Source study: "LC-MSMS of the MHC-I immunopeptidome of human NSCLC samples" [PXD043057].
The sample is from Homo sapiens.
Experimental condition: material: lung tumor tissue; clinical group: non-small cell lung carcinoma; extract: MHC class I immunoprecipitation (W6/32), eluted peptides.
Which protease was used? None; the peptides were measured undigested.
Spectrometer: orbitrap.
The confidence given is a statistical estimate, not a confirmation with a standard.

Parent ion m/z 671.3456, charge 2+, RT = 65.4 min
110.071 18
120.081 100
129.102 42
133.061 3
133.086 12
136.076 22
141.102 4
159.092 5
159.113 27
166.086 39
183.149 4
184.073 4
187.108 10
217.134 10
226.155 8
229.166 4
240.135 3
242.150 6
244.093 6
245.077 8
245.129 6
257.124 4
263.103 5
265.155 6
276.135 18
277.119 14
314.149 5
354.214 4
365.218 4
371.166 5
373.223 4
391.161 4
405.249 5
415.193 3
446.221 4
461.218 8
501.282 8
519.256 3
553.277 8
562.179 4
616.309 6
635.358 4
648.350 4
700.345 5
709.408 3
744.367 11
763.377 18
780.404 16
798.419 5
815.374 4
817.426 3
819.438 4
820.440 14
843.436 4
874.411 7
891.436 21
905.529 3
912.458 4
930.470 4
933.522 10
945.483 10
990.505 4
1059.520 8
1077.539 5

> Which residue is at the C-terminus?
F (phenylalanine).

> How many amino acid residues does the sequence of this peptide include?
11 residues.

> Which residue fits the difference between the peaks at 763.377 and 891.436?
Peak-to-peak difference 128.059; matches glutamine (Q), residue mass 128.059.

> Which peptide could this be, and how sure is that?
FPKQFDQVSVF 0.99

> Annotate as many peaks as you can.
166.086,y1
265.155,y2
245.129,b2
373.223,b3
501.282,b4
648.350,b5
763.377,b6
891.436,b7
446.221,b7++
990.505,b8
1077.539,b9
874.411,b7-NH3
1059.520,b9-H2O
217.134,a2
354.214,int(PKQ)
391.161,int(QFD)
519.256,int(KQFD)
616.309,int(PKQFD)
744.367,int(PKQFDQ)
120.081,F immonium

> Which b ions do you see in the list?
b2, b3, b4, b5, b6, b7, b8 and b9.

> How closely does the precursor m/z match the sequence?
Calc. m/z 671.3455, error +0.1 ppm.

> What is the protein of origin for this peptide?
Zinc finger MYM-type protein 4 (ZMYM4, Q5VZL5), residues 138 to 148.